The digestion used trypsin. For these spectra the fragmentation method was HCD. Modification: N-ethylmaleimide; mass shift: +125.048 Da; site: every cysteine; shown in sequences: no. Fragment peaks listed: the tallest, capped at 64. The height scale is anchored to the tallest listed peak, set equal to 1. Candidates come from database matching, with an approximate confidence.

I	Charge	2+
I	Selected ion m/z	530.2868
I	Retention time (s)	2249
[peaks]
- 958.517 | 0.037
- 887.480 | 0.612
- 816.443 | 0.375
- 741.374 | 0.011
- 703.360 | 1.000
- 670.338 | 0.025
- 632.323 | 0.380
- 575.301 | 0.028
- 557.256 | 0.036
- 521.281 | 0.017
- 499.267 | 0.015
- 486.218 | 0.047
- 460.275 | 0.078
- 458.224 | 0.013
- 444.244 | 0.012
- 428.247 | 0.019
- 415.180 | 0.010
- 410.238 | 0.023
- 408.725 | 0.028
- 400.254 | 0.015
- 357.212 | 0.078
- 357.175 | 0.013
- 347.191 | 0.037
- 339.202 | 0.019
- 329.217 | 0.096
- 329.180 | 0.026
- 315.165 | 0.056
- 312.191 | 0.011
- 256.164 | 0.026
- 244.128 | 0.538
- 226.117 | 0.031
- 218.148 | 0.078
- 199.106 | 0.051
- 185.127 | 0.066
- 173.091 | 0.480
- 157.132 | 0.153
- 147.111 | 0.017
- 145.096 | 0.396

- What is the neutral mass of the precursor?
  1058.559 Da, i.e. (m/z − 1.00728) × 2.

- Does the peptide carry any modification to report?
  No reportable modification.

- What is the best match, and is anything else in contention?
  - TAAIAGDLEAK 99%

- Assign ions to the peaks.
  y7 = 703.360; y9 = 887.480; b3 = 244.128; b2 = 173.091; a2 = 145.096; y6 = 632.323; y8 = 816.443; int. AI-CO = 157.132; a4 = 329.217; b4 = 357.212; y2 = 218.148; y4 = 460.275; int. AI = 185.127; y10 = 958.517; y3 = 347.191; b3-H2O = 226.117; y5 = 575.301; y8^2 = 408.725; int. AAI = 256.164; y3-H2O = 329.180; b5-H2O = 410.238; b5 = 428.247; b4-H2O = 339.202; precursor-H2O^2 = 521.281; y1 = 147.111; a5 = 400.254; int. IAGD = 357.175; y9^2 = 444.244; int. GDLE = 415.180

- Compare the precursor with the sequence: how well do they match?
  Against the calculated m/z of 530.2877, the error is -1.6 ppm.

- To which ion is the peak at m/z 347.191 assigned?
  That's y3 at m/z 347.191, in other words the last 3 residues (EAK), charge 1+.

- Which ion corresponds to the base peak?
  The peak at m/z 703.360 belongs to y7, i.e. the last 7 residues (AGDLEAK), charge 1+.